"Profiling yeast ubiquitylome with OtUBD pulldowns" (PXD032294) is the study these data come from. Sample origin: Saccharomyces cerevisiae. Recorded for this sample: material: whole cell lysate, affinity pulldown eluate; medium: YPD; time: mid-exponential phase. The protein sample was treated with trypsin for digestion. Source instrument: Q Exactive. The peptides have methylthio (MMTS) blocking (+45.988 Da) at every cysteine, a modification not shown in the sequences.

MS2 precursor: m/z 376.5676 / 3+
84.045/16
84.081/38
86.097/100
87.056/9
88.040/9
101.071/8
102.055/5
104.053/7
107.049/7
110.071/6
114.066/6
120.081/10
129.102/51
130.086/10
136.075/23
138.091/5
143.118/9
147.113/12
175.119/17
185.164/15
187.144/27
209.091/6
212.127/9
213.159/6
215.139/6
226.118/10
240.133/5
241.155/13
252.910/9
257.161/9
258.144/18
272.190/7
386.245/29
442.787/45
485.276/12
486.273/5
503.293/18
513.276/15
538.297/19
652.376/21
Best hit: DKIVEVLRR
Posterior probability: 98%
Next best: none close
Molecular formula: C49H90N16O14
Theoretical neutral mass: 1126.6822 Da
Error: -1.1 ppm
Backbone bonds with an ion: 4 of 8
From protein: Ubiquitin-conjugating enzyme E2 1 (UBC1, P21734)
Protein positions: 184-192
Species: Saccharomyces cerevisiae
Precursor neutral mass: 1126.681 Da
Order not fixed by the main ion series: D1-K2, V4-E5, V6-R8
Peaks accounted for: 86.097 is imm L/I | 442.787 is y7^2 | 84.081 is imm K-NH3 | 386.245 is y6^2 | 175.119 is y1 | 84.045 is imm E-H2O | 226.118 is b2-H2O | 88.040 is a1 | 272.190 is y4^2 | 102.055 is imm E